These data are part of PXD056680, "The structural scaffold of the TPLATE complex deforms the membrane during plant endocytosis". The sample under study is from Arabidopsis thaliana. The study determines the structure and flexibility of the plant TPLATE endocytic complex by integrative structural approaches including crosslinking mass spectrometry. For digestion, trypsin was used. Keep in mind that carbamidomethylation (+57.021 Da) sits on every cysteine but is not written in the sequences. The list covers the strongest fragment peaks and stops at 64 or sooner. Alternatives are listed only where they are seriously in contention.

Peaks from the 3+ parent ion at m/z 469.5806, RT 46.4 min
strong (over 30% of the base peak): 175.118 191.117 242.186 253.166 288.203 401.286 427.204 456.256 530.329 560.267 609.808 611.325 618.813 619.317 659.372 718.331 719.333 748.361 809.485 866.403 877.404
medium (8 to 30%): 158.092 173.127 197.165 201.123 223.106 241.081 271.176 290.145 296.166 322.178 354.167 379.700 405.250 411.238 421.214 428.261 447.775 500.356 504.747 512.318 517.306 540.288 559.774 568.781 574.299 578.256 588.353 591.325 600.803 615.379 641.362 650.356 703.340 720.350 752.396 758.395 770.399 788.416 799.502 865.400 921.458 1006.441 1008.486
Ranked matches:
  RIGEYEEELLR | 99%
Molecular formula: C61H99N17O21
Theoretical neutral mass: 1405.7201 Da
Mass error: -0.1 ppm
Share of listed intensity explained: 47%
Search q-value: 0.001
Peptide ends: one end was not made by the enzyme
Residues the ladder does not order: R1-E4
What each peak is: 175.118: y1 +R | 288.203: y2 +L | 401.286: y3 +L | 530.329: y4 +E | 659.372: y5 +E | 788.416: y6 +E | 456.256: b4 | 619.317: b5 +Y | 748.361: b6 +E | 877.404: b7 +E | 1006.441: b8 +E | 560.267: b9^2 +L | 158.092: y1-NH3 | 271.176: y2-NH3 | 512.318: y4-H2O | 641.362: y5-H2O | 770.399: y6-H2O | 253.166: b2-NH3 | 428.261: a4 | 591.325: a5